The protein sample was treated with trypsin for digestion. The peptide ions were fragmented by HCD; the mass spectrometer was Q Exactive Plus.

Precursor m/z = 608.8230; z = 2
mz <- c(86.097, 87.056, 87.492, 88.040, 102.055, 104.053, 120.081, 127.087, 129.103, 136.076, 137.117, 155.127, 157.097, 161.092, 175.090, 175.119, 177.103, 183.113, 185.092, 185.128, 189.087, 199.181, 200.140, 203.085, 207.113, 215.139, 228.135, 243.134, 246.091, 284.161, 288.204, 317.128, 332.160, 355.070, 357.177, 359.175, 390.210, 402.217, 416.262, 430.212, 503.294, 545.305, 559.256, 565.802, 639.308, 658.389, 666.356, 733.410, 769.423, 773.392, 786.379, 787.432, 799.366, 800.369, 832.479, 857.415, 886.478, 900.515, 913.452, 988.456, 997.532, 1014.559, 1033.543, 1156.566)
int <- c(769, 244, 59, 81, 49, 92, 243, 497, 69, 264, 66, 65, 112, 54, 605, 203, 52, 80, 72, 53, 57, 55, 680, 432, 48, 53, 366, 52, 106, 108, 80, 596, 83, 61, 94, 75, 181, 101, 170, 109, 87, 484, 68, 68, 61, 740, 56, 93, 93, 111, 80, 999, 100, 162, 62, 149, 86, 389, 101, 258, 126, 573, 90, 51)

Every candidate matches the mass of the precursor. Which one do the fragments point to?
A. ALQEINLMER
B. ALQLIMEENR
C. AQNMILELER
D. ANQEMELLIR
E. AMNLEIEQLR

Candidate E. b and y ions matched: 2 for A, 2 for B, 1 for C, 2 for D and 12 for E.

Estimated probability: 0.99
Marked peaks:
86.097 → L/I immonium
87.056 → N immonium
102.055 → E immonium
104.053 → M immonium
175.090 → a2+
175.119 → y1+
200.140 → NL-CO internal
203.085 → b2+
215.139 → LE-CO internal
228.135 → NL internal
243.134 → LE internal
246.091 → MN internal
288.204 → y2+
317.128 → b3+
357.177 → NLE internal
359.175 → MNL internal
402.217 → a4+
416.262 → y3+
430.212 → b4+
545.305 → y4+
559.256 → b5+
658.389 → y5+
769.423 → y6-H2O+
787.432 → y6+
900.515 → y7+
997.532 → y8-NH3+
1014.559 → y8+